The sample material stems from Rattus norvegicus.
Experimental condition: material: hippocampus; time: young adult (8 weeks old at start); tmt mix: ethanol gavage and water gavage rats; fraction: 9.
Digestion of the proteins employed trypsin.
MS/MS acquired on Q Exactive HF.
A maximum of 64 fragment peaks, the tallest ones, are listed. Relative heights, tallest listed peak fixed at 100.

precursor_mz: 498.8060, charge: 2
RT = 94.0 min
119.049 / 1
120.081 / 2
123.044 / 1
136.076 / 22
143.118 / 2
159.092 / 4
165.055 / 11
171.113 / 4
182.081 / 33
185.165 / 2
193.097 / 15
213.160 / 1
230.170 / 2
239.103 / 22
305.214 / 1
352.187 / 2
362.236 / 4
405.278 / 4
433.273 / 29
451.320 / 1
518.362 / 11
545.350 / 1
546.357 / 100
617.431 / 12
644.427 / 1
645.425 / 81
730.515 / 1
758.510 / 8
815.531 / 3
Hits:
* [TMTpro]-GALVLGY, confident, 99%
Elemental formula: C41[13C]7H78N8[15N]2O12
Calculated monoisotopic mass: 995.5976 Da
Mass error: -0.2 ppm
Share of listed intensity explained: 90%
Backbone bonds with an ion: 6 of 6
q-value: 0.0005
Protein match: Non-selective voltage-gated ion channel VDAC1 (Vdac1, Q9Z2L0)
Protein positions: 140-146
Termini: one end was not made by the enzyme
Order taken from the database: none
Marked peaks: 182.081 (y1); 239.103 (y2); 352.187 (y3); 362.236 (b1); 433.273 (b2); 546.357 (b3); 645.425 (b4); 758.510 (b5); 815.531 (b6); 405.278 (a2); 518.362 (a3); 617.431 (a4); 730.515 (a5); 143.118 (int(LG-CO)); 171.113 (int(LG)); 185.165 (int(LV-CO)); 213.160 (int(LV)); 136.076 (Imm-Y); 305.214 (cleaved tag)